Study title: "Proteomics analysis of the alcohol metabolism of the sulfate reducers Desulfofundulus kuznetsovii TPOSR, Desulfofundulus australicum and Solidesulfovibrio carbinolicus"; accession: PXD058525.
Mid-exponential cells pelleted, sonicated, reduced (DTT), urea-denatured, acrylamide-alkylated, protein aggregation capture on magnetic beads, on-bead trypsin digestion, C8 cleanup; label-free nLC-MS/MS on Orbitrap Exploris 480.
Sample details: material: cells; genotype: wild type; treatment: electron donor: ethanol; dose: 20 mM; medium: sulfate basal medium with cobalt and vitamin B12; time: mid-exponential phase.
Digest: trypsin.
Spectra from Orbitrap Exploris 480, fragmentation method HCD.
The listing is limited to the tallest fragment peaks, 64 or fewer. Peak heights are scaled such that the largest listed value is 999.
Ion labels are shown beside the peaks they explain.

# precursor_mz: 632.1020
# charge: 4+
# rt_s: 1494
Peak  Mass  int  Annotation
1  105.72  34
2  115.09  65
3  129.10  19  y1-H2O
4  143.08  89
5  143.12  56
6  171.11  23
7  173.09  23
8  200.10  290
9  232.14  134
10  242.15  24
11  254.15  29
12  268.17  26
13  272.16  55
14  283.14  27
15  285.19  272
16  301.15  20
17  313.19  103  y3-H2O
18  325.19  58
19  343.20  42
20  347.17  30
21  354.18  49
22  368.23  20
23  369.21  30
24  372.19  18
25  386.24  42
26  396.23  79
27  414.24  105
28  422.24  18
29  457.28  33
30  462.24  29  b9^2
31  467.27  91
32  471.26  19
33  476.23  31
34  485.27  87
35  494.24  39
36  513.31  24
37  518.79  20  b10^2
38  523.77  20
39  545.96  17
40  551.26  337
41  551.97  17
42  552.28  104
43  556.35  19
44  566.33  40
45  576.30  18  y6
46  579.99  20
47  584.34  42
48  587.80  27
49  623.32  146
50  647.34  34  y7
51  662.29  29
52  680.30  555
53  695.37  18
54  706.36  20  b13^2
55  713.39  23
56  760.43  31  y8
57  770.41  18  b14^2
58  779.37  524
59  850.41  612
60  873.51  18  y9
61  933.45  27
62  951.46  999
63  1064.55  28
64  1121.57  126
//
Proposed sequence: RTATGEIGHLPYDKLIIATGSSPK
Estimated probability: 90%
Alternatives: none in contention
Mods: none; Molecular formula: C112H185N31O35; Calculated monoisotopic mass: 2524.3649 Da; Error: +5.5 ppm; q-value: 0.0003; Protein match: Pyridine nucleotide-disulfide oxidoreductase (C3Y92_12115, A0A4P6HL50); Location: 103-126; Stretches of unproven order: R1-H9, P11-D13, T19-K24
Likely also present: AAGLTAVEGFDGR (2+), giving b2 at 143.08, b3 at 200.10, y2 at 232.14, y3 at 347.17, b5 at 414.24, b6 at 485.27, y4 at 494.24, y5 at 551.26, b7 at 584.34, y6 at 680.30, b8 at 713.39, y7 at 779.37, y8 at 850.41, y9 at 951.46, y10 at 1064.55, y11 at 1121.57